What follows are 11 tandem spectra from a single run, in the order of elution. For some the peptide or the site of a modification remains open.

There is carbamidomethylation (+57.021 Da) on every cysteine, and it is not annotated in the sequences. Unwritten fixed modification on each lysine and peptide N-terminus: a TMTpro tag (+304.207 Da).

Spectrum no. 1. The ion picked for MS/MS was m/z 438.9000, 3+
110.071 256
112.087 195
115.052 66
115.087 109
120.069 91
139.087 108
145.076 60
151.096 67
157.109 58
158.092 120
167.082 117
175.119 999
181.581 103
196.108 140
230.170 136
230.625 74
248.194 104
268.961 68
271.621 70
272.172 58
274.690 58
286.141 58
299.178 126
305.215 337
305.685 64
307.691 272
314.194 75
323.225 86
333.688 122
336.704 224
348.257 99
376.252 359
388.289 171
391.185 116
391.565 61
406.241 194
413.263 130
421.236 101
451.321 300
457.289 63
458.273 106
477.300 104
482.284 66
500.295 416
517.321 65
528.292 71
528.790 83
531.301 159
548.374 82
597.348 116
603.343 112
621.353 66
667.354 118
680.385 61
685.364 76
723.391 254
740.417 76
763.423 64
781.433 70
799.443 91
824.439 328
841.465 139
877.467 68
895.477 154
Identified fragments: 175.119 is y1 +R | 517.321 is y4 +SVR | 307.691 is y5 2+ +P | 376.252 is b1 +A | 477.300 is b2 +T | 157.109 is y1-H2O | 158.092 is y1-NH3 | 314.194 is y2-NH3 | 413.263 is y3-NH3 | 500.295 is y4-NH3 | 597.348 is y5-NH3 | 299.178 is y5-NH3 2+ | 740.417 is y7-H3PO4 | 841.465 is y8-H3PO4 | 421.236 is y8-H3PO4 2+ | 603.343 is b4-H3PO4 | 348.257 is a1 | 406.241 is parent-H3PO4 3+ | 112.087 is immonium R-NH3 | 305.215 is intact tag
Rank 1: ATGS(ph)PSVRR - confident, 99%
PTMs: phosphorylation on S4 | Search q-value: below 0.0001

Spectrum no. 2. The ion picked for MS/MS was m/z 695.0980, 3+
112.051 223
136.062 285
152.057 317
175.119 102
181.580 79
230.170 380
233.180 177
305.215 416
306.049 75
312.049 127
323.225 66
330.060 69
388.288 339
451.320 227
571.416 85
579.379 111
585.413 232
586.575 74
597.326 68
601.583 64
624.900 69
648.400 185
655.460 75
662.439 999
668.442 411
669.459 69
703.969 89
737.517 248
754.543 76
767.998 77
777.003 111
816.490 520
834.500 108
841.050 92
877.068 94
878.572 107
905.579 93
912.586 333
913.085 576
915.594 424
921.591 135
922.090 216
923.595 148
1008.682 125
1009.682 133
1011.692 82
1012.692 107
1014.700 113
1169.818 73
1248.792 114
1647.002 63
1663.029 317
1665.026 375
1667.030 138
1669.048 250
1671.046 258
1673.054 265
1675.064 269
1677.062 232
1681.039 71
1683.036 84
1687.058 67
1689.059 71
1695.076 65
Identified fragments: 451.320 is y1 +K | 579.379 is y2 +Q | 737.517 is b1 +K | 1169.818 is b2 +K | 585.413 is b2 2+ | 669.459 is b4 2+ +PA | 648.400 is y3-H3PO4 | 816.490 is y5-H3PO4 | 1248.792 is y6-H3PO4 | 624.900 is y6-H3PO4 2+ | 703.969 is b5-H3PO4 2+ | 767.998 is b6-H3PO4 2+ | 662.439 is parent-H3PO4 3+ | 305.215 is intact tag
Rank 1: KKPAS(ph)QK - confident, 99%
PTMs: phosphorylation on S5 | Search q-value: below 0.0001

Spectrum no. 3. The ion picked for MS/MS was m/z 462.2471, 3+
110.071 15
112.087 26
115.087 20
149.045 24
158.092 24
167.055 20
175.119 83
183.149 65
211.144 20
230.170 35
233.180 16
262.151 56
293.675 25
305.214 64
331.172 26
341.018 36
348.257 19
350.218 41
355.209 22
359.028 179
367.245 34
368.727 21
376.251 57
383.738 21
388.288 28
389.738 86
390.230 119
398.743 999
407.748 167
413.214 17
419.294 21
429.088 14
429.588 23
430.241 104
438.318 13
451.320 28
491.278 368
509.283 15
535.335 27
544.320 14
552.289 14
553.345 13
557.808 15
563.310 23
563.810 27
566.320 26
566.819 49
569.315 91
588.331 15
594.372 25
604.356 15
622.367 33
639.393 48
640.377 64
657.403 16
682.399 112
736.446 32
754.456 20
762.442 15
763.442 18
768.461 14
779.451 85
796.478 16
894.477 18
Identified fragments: 175.119 is y1 +R | 262.151 is y2 +S | 376.251 is b1 +A | 491.278 is b2 +D | 588.331 is b3 +P | 158.092 is y1-NH3 | 331.172 is y3-H3PO4 | 430.241 is y4-H3PO4 | 293.675 is y5-H3PO4 2+ | 350.218 is y6-H3PO4 2+ | 796.478 is y7-H3PO4 | 398.743 is y7-H3PO4 2+ | 348.257 is a1 | 429.588 is parent-H3PO4 3+ | 183.149 is int(PL-CO) | 211.144 is int(PL) | 367.245 is int(PLR) | 112.087 is immonium R-NH3 | 305.214 is intact tag
Rank 1: ADPLRVS(ph)SR - probable, 95%; alternatively ADPLRVSS(ph)R - unlikely, 5%
The site of the modification is ambiguous.
PTMs: phosphorylation on S7 | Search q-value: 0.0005

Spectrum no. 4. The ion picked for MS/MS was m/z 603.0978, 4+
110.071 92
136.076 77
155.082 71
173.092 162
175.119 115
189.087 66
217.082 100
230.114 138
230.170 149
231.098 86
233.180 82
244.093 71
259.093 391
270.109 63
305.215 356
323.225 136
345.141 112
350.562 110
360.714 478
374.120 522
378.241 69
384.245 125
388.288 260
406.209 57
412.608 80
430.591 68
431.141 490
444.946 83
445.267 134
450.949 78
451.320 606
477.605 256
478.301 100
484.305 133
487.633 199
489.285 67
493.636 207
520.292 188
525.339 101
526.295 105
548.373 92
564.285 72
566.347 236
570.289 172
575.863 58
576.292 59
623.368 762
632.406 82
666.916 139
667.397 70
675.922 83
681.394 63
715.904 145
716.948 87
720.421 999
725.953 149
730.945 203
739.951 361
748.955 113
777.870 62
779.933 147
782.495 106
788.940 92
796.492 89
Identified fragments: 451.320 is y1 +K | 566.347 is y2 +D | 623.368 is y3 +G | 720.421 is y4 +P | 360.714 is y4 2+ | 681.394 is b6 2+ | 788.940 is b8 2+ +SQ | 526.295 is b8 3+ | 525.339 is b4-H3PO4 2+ | 575.863 is b5-H3PO4 2+ | 632.406 is b6-H3PO4 2+ | 675.922 is b7-H3PO4 2+ | 715.904 is b7-H2O 2+ | 739.951 is b8-H3PO4 2+ | 779.933 is b8-H2O 2+ | 796.492 is b9-H3PO4 2+ | 270.109 is int(PGD) | 305.215 is intact tag
Rank 1: KRSS(ph)TLSQLPGDK - possible, 55%; alternatively KRS(ph)STLSQLPGDK - possible, 40%
The site of the modification is ambiguous.

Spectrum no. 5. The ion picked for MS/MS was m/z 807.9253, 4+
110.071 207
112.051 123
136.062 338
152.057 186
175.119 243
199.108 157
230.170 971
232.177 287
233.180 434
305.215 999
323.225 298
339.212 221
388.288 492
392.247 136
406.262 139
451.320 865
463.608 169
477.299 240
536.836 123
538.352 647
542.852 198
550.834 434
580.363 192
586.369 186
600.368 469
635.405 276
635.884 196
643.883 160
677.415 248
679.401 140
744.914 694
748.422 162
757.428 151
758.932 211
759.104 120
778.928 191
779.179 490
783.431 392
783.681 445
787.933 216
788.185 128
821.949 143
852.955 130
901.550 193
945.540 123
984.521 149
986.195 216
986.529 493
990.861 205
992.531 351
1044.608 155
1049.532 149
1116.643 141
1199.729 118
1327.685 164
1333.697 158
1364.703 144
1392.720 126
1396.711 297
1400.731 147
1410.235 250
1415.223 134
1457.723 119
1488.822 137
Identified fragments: 451.320 is y1 +K | 538.352 is y2 +S | 542.852 is y4 2+ +NK | 635.884 is y6 2+ +GE | 679.401 is y7 2+ +S | 392.247 is b1 +S | 477.299 is b3 2+ +KE | 550.834 is b4 2+ +F | 1199.729 is b5 +V | 600.368 is b5 2+ | 643.883 is b6 2+ +S | 1488.822 is b8 +SD | 744.914 is b8 2+ | 852.955 is b10 2+ +ES | 757.428 is y9-H3PO4 2+ | 821.949 is y10-H3PO4 2+ | 783.431 is parent-H3PO4 4+ | 305.215 is intact tag | 783.681 is parent-H3PO4 4+ isotope
Rank 1: SKEFVSSDESS(ph)SGENKSK - possible, 55%; alternatively SKEFVSSDES(ph)SSGENKSK - unlikely, 35%; alternatively SKEFVSSDESSS(ph)GENKSK - unlikely, 5%
The site of the modification is ambiguous.

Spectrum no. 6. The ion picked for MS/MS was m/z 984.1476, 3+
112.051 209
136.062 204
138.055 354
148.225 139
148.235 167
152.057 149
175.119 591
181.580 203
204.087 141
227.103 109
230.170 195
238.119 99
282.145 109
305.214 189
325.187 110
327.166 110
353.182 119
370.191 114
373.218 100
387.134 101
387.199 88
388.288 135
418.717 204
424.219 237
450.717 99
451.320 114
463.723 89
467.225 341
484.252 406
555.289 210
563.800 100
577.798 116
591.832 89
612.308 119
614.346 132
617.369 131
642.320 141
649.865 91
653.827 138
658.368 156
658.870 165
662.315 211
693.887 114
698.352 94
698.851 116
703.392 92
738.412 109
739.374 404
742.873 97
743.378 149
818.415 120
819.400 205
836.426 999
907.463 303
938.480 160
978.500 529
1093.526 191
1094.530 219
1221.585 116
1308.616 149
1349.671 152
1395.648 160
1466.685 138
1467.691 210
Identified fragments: 175.119 is y1 +R | 387.199 is y3 +PD | 484.252 is y4 +P | 555.289 is y5 +A | 642.320 is y6 +S | 739.374 is y7 +P | 370.191 is y7 2+ | 836.426 is y8 +P | 418.717 is y8 2+ | 907.463 is y9 +A | 978.500 is y10 +A | 1093.526 is y11 +D | 1221.585 is y12 +Q | 1308.616 is y13 +S | 1395.648 is y14 +S | 1466.685 is y15 +A | 577.798 is b7 2+ | 742.873 is b11 2+ | 467.225 is y4-NH3 | 818.415 is y8-H2O | 819.400 is y8-NH3 | 617.369 is b3-H3PO4 | 373.218 is b4-H3PO4 2+ | 463.723 is b5-H2O 2+ | 612.308 is b8-H2O 2+ | 658.368 is b10-H3PO4 2+ | 698.352 is b10-H2O 2+ | 693.887 is b11-H3PO4 2+ | 282.145 is int(PPS) | 327.166 is int(QTP) | 353.182 is int(APPS) | 305.214 is intact tag | 658.870 is b10-H3PO4 2+ isotope | 698.851 is b10-H2O 2+ isotope | 743.378 is b11 2+ isotope | 1094.530 is y11 isotope | 1467.691 is y15 isotope
Rank 1: S(ph)RSQTPLSTAAASSQDAAPPSAPPDR - possible, 50%; alternatively SRS(ph)QTPLSTAAASSQDAAPPSAPPDR - possible, 45%; alternatively SRSQT(ph)PLSTAAASSQDAAPPSAPPDR - unlikely, 5%
The site of the modification is ambiguous.

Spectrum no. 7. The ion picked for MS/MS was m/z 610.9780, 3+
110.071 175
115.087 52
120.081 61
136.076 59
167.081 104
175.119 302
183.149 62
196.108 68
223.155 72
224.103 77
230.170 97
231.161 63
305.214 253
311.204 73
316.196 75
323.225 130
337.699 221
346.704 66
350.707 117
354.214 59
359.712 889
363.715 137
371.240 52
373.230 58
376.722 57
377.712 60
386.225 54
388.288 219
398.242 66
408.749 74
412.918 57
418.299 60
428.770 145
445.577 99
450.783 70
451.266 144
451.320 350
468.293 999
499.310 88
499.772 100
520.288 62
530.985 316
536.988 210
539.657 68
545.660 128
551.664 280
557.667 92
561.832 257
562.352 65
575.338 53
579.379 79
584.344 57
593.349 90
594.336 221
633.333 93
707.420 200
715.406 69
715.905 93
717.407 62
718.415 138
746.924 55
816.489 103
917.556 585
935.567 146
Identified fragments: 175.119 is y1 +R | 371.240 is y3 +PV | 468.293 is y4 +P | 231.161 is b1 2+ +R | 354.214 is y3-NH3 | 451.266 is y4-NH3 | 594.336 is y6-H3PO4 | 707.420 is y7-H3PO4 | 917.556 is y9-H3PO4 | 316.196 is b3-H2O 2+ | 718.415 is b4-H3PO4 | 359.712 is b4-H3PO4 2+ | 633.333 is b9-H3PO4 2+ | 305.214 is intact tag
Rank 1: RSTS(ph)PIIGS(ph)PPVR - likely, 65%; alternatively RST(ph)SPIIGS(ph)PPVR - unlikely, 20%; alternatively RS(ph)TSPIIGS(ph)PPVR - unlikely, 15%
The site of the modification is ambiguous.

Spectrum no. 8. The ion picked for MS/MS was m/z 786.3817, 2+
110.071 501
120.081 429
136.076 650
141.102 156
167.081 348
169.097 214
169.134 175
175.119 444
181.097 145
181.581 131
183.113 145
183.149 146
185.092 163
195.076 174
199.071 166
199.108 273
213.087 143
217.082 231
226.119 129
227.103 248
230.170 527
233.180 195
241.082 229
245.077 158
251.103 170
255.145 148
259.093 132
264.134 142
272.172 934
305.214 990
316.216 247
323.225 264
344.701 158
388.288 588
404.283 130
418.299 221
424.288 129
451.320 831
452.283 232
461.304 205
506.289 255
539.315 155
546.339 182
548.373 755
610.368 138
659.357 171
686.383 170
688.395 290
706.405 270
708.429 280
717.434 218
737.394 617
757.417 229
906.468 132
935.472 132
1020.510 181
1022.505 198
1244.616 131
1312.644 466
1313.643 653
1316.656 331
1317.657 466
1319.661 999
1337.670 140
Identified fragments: 175.119 is y1 +R | 272.172 is y2 +P | 452.283 is b1 +F | 539.315 is b2 +S | 686.383 is b3 +F | 906.468 is b5 +YG | 1020.510 is b6 +N | 255.145 is y2-NH3 | 935.472 is y8-H3PO4 | 1022.505 is y9-H3PO4 | 424.288 is a1 | 737.394 is parent-H3PO4 2+ | 120.081 is immonium F | 136.076 is immonium Y | 305.214 is intact tag
Rank 1: FSFYGNLS(ph)PR - confident, 99%
PTMs: phosphorylation on S8 | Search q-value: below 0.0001

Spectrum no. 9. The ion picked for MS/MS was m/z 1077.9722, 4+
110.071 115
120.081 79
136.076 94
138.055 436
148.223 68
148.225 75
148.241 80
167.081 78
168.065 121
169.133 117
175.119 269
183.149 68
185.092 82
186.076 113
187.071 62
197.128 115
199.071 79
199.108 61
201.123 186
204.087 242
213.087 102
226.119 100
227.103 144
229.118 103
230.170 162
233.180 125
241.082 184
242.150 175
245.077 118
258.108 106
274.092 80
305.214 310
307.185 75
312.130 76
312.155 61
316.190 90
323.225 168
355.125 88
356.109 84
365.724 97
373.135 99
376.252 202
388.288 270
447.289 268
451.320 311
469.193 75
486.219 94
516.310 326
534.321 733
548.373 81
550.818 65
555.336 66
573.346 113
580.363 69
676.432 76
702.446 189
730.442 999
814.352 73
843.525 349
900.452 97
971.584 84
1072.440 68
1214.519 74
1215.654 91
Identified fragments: 175.119 is y1 +R | 573.346 is y4 +ELR | 376.252 is b1 +A | 447.289 is b2 +A | 534.321 is b3 +S | 730.442 is b5 +PV | 843.525 is b6 +L | 971.584 is b7 +Q | 1215.654 is b9 +ED | 555.336 is y4-H2O | 900.452 is y7-H3PO4 | 516.310 is b3-H2O | 702.446 is a5 | 258.108 is int(GAE) | 355.125 is int(QED-H2O) | 373.135 is int(QED) | 486.219 is int(LQED) | 305.214 is intact tag
Rank 1: AASPVLQEDIDIEGVQSEGQDNGAEDS(ph)GDT(ph)EDELRR - possible, 45%; alternatively AASPVLQEDIDIEGVQS(ph)EGQDNGAEDSGDT(ph)EDELRR - unlikely, 35%; alternatively AASPVLQEDIDIEGVQS(ph)EGQDNGAEDS(ph)GDTEDELRR - unlikely, 10%
The site of the modification is ambiguous.

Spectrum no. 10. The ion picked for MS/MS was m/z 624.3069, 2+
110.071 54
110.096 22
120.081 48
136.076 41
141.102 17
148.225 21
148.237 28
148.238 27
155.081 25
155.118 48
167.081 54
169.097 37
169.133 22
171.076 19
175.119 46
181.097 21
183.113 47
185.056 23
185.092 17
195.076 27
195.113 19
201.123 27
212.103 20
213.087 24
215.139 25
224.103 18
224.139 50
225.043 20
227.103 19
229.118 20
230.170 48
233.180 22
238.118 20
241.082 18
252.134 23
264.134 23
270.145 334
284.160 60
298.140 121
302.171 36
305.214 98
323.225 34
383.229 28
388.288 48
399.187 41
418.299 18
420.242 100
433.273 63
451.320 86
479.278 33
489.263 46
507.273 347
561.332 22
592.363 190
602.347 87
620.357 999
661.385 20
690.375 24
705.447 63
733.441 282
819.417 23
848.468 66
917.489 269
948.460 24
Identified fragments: 420.242 is b1 +D | 507.273 is b2 +S | 620.357 is b3 +L | 733.441 is b4 +I | 848.468 is b5 +D | 215.139 is y2-H2O | 302.171 is y3-H3PO4 | 489.263 is b2-H2O | 602.347 is b3-H2O | 917.489 is b6-H3PO4 | 479.278 is a2 | 592.363 is a3 | 705.447 is a4 | 183.113 is int(SL-H2O) | 201.123 is int(SL) | 229.118 is int(ID) | 305.214 is intact tag
Rank 1: DSLIDS(ph)LT - likely, 80%; alternatively DSLIDSLT(ph) - unlikely, 15%
The site of the modification is ambiguous.

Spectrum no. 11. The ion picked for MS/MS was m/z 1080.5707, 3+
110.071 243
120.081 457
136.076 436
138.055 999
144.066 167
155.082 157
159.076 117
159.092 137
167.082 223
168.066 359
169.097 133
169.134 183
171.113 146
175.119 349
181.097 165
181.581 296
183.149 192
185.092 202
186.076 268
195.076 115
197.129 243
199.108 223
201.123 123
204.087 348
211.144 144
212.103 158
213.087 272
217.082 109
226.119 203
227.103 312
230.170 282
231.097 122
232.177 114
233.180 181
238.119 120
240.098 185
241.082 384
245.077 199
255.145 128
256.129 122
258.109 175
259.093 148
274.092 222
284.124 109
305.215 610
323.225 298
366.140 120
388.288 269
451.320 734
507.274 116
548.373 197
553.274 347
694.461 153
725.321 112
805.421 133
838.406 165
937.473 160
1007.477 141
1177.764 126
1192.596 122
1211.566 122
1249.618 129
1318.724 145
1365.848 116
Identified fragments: 175.119 is y1 +R | 694.461 is y6 | 1177.764 is y11 | 1365.848 is y13 +TS | 507.274 is b2 +SD | 255.145 is y2-NH3 | 136.076 is immonium Y | 305.215 is intact tag
Rank 1: SDSRSES(ph)PEPGYVVTSSGLLLPVLLPR - unlikely, 30%; alternatively SDSRSESPEPGY(ph)VVTSSGLLLPVLLPR - unlikely, 20%
The site of the modification is ambiguous.

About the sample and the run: Organism(s): Homo sapiens. Digested with trypsin. Instrument = Orbitrap Fusion Lumos; fragmentation = HCD.